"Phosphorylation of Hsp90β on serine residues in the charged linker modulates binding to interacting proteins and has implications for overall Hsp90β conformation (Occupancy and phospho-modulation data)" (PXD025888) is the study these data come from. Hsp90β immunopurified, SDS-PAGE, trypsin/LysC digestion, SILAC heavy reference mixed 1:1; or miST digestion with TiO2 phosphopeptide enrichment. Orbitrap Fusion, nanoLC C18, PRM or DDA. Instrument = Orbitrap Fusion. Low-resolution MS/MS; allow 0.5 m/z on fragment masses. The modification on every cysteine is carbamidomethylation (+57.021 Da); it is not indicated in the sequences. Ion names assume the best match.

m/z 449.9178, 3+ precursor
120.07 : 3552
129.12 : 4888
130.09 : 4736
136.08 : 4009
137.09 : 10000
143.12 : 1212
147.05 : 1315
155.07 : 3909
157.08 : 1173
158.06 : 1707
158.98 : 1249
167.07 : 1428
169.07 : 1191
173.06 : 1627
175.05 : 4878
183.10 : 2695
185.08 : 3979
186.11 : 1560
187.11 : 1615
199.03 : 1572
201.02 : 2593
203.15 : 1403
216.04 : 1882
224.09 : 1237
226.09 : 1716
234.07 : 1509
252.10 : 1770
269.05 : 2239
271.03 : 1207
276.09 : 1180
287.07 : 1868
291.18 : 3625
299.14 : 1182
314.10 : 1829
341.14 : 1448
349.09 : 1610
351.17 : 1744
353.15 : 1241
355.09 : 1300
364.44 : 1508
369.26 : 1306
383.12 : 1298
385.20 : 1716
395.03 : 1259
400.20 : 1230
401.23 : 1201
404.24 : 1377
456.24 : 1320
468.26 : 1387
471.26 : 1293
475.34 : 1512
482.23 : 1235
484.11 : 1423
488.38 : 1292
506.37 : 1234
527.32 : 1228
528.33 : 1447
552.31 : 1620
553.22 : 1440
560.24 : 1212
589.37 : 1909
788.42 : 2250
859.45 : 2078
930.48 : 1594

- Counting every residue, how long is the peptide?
  Its length is 13 residues.

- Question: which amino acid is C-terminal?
  Residue: lysine (K).

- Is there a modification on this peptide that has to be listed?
  Affirmative: a heavy SILAC label on K12 and a heavy SILAC label on K13.

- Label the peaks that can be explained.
  155.07 -> y1, 291.18 -> y2, 404.24 -> y3, 475.34 -> y4, 589.37 -> y5, 788.42 -> y7, 395.03 -> y7 2+, 859.45 -> y8, 930.48 -> y9, 560.24 -> b6, 137.09 -> y1-H2O, 185.08 -> b2-H2O, 175.05 -> a2, 276.09 -> a3

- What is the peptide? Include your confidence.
  #1 MATNAAAQNAIK(+8.01)K(+8.01) (confidence 99%)

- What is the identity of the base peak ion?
  Identity of m/z 137.09: y1-H2O - the last residue (K), charge 1+ after loss of water.

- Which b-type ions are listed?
  b6.

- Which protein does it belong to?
  Talin-1 (TLN1, Q9Y490), residues 899 to 911.